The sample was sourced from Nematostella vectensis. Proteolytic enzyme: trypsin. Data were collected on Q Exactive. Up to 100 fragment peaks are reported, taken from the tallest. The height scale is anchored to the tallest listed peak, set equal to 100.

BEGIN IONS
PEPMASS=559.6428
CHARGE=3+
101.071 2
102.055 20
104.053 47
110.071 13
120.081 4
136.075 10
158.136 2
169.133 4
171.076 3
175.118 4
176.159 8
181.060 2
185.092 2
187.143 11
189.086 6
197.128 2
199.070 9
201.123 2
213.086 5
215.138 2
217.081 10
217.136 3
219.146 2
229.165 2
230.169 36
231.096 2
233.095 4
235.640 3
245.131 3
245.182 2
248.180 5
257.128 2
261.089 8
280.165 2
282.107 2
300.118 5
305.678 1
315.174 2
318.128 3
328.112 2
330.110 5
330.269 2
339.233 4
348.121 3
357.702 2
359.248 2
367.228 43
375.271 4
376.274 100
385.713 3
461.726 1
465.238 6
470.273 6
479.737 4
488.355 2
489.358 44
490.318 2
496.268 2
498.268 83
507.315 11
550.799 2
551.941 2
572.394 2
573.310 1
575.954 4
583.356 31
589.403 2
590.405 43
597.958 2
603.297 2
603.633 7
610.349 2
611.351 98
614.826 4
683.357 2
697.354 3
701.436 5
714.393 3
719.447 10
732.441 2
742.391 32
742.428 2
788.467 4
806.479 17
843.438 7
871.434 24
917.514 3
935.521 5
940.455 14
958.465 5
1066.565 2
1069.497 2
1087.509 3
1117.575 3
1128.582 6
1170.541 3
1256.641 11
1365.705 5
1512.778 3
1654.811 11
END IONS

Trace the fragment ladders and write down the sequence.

The precursor m/z of 559.6428 at charge 3+ translates to a neutral mass of 1675.907 Da.

y ions: C-terminus first, starting mass water plus a proton (19.018):
y1 376.274: +357.256 = K(+229.16)
y2 489.358: +113.084 = L/I
y3 590.405: +101.047 = T
y4 719.447: +129.042 = E
y5 806.479: +87.032 = S
y6 935.521: +129.042 = E
y7 1066.565: +131.044 = M
Step from the last y ion to MH+: 610.35 = a gap of unknown composition

b ions, from the N-terminus, starting at a proton (1.007):
b1 367.228: +366.221 = H with the terminal +229.16
b2 498.268: +131.040 = M
b3 611.351: +113.083 = L/I
b4 742.391: +131.040 = M
b5 871.434: +129.043 = E
b6 958.465: +87.031 = S
b7 1087.509: +129.044 = E
Last b ion to MH+ minus water: 571.39 = a gap of unknown composition

Answer: the peptide is [TMT6plex]-HMLMESETLK[TMT6plex], with calculated mass 1675.904 Da. Caveat: nothing in these steps tells L from I.

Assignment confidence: 99%
Identified fragments:
| m/z | ion |
|---|---|
| 102.055 | E immonium |
| 104.053 | M immonium |
| 110.071 | H immonium |
| 187.143 | internal TL-CO |
| 189.086 | internal ES-CO |
| 197.128 | internal TL-H2O |
| 199.070 | internal ES-H2O |
| 213.086 | internal ET-H2O |
| 215.138 | internal TL |
| 217.081 | internal ES |
| 217.136 | internal ML-CO |
| 230.169 | whole tag |
| 231.096 | internal ET |
| 233.095 | internal ME-CO |
| 245.131 | internal ML |
| 245.182 | y2++ |
| 261.089 | internal ME |
| 300.118 | internal SET-H2O |
| 318.128 | internal SET |
| 330.110 | internal MES-H2O |
| 339.233 | a1 |
| 348.121 | internal MES |
| 359.248 | y1-NH3 |
| 367.228 | b1 |
| 376.274 | y1 |
| 470.273 | a2 |
| 479.737 | b6++ |
| 489.358 | y2 |
| 498.268 | b2 |
| 572.394 | y3-H2O |
| 583.356 | a3 |
| 590.405 | y3 |
| 611.351 | b3 |
| 701.436 | y4-H2O |
| 714.393 | a4 |
| 719.447 | y4 |
| 742.391 | b4 |
| 788.467 | y5-H2O |
| 806.479 | y5 |
| 843.438 | a5 |
| 871.434 | b5 |
| 917.514 | y6-H2O |
| 935.521 | y6 |
| 940.455 | b6-H2O |
| 958.465 | b6 |
| 1066.565 | y7 |
| 1069.497 | b7-H2O |
| 1087.509 | b7 |
| 1170.541 | b8-H2O |